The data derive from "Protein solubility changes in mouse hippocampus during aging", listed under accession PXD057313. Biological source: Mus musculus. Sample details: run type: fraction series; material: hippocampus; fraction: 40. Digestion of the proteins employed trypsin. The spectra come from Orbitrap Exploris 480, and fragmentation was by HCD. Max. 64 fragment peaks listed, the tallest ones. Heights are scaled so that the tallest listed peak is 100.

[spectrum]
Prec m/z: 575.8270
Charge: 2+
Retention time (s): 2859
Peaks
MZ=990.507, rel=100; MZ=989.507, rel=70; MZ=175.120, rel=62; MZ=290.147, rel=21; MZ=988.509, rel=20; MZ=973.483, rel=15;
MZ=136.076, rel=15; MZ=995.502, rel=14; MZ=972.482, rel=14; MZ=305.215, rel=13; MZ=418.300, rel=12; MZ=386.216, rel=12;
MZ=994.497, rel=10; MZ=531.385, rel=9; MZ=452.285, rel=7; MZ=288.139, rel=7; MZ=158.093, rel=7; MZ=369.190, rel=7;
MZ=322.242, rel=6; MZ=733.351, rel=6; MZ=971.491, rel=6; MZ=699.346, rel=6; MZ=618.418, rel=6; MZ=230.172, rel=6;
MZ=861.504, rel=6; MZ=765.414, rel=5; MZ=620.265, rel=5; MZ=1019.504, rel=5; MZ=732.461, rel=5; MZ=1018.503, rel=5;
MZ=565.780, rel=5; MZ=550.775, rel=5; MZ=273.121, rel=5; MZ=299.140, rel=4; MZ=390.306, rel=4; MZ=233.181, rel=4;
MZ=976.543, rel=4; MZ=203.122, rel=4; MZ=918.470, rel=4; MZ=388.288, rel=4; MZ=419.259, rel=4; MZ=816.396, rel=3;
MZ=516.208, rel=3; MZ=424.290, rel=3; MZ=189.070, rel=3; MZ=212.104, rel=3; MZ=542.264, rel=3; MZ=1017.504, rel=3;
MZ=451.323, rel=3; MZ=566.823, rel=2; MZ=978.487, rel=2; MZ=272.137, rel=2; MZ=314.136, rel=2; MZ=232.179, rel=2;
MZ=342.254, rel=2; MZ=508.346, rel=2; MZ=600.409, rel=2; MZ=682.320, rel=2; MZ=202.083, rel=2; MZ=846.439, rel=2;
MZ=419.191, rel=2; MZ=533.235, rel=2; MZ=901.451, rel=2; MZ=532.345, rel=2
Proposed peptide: (tmtpro)-LLSNEDR - moderate; or (tmtpro)-ILSNEDR - very weak
Leucine and isoleucine cannot be told apart here.
Measured neutral mass: 1149.639 Da
Marked peaks for the first candidate: y1-17 = 158.093; y1 = 175.120; y2-18 = 272.137; y2-17 = 273.121; y2 = 290.147; intact tag = 305.215; a1 = 390.306; b1 = 418.300; y3 = 419.191; y4-17 = 516.208; b2 = 531.385; y4 = 533.235; p-18^2+ = 566.823; b3-18 = 600.409; b3 = 618.418; y5 = 620.265; b4 = 732.461; y6 = 733.351; b5 = 861.504